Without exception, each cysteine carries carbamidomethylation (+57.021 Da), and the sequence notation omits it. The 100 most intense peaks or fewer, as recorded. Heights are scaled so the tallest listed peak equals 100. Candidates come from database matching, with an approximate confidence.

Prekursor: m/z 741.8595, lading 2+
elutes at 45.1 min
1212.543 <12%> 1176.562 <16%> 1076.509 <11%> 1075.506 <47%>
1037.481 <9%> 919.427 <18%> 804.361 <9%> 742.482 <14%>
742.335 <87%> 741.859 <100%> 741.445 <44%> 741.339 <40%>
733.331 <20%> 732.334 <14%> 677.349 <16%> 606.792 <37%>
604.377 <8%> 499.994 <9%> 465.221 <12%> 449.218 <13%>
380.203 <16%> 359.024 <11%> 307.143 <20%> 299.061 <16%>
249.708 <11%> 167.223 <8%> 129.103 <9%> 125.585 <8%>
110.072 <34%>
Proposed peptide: AAQHGVGAVNEAACK (confidence 90%)
Mods: only the fixed ones
Formula: C60H99N21O21S
Calculated mass: 1481.7045 Da
Mass error: -0.0 ppm
Backbone bonds with an ion: 6 of 14
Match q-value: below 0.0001
From protein: Hcy-binding domain-containing protein (TRIADDRAFT_63716, B3RR62)
Residues: 131-145
Measured neutral mass: 1481.704 Da
Fragment matches:
  307.14 y2
  449.22 y4
  919.43 y9
  1075.51 y11
  606.79 y12^2
  465.22 b5
  1176.56 b13
  129.10 y1-H2O
  733.33 p-NH3^2
  741.86 p^2
  110.07 immonium H
  1076.51 y11 isotope

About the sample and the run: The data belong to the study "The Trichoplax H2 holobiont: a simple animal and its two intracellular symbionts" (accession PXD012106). The sample originates from Trichoplax sp. H2. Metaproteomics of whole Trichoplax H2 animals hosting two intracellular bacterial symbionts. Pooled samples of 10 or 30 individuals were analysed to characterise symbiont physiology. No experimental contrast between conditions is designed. Sample details: material: whole animals. Proteins were proteolysed with trypsin. For these measurements the instrument was Q Exactive and fragmentation was done by HCD.